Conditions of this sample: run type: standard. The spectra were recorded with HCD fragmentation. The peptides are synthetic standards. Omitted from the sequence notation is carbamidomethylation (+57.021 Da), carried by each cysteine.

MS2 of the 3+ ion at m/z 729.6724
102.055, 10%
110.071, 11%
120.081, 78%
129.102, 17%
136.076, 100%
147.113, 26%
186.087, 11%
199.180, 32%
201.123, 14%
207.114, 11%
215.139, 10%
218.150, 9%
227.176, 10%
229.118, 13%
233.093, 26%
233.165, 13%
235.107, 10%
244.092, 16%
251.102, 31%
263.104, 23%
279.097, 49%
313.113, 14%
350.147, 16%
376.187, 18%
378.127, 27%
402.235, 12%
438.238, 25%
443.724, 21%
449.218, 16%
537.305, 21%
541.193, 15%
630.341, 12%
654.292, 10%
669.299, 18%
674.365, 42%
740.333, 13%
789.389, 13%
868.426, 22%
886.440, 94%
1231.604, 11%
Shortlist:
1) YDFDLFANESVPDHVGYAK: almost certain, 99%
Calculated monoisotopic mass: 2185.9956 Da | Matched intensity: 83% | Bond coverage: 9 of 18
Fragment matches: imm. E 102.055, imm. H 110.071, imm. F 120.081, y1-H2O 129.102, imm. Y 136.076, y1 147.113, AN internal 186.087, y2-NH3 201.123, YA-CO internal 207.114, y2 218.150, DL internal 229.118, YA internal 235.107, NE internal 244.092, a2 251.102, DF internal 263.104, b2 279.097, PDH internal 350.147, FDL internal 376.187, DFD internal 378.127, y4 438.238, y8^2 443.724, VPDH internal 449.218, y5 537.305, b4 541.193, PDHVGY internal 669.299, y6 674.365, y7 789.389, y8-H2O 868.426, y8 886.440